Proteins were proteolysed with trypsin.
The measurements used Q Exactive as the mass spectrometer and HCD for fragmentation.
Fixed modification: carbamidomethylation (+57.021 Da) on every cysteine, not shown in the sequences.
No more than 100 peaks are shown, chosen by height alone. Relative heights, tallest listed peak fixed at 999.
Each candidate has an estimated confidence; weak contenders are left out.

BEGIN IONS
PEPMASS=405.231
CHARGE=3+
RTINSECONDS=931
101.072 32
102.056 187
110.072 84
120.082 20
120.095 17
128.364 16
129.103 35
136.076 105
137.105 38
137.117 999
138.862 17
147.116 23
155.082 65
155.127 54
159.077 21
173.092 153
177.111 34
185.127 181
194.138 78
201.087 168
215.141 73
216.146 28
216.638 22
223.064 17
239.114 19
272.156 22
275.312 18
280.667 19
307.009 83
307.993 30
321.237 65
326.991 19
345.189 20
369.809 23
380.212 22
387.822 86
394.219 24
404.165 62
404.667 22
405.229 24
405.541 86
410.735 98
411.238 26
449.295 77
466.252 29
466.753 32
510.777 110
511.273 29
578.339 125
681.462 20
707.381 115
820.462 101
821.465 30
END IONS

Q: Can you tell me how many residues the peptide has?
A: A total of 10 residues.

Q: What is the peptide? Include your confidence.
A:
1. GK(+8.01)AELEEQK(+8.01)R(+10.01): 99%

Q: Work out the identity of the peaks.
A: Imm-Q (101.07), Imm-E (102.06), b2-NH3 (177.11), y1 (185.13), b2 (194.14), y3-NH3²⁺ (216.64), y4-H2O²⁺ (280.67), y2 (321.24), y5-H2O²⁺ (345.19), b4 (394.22), precursor³⁺ (405.23), y6²⁺ (410.74), y6²⁺ 13C (411.24), y3 (449.30), y7-H2O²⁺ (466.25), y7-H2O²⁺ 13C (466.75), y8²⁺ (510.78), y4 (578.34), y5 (707.38), y6 (820.46), y6 13C (821.47)

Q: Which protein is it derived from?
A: Cingulin (CGN, Q9P2M7, Homo sapiens), residues 836 to 845.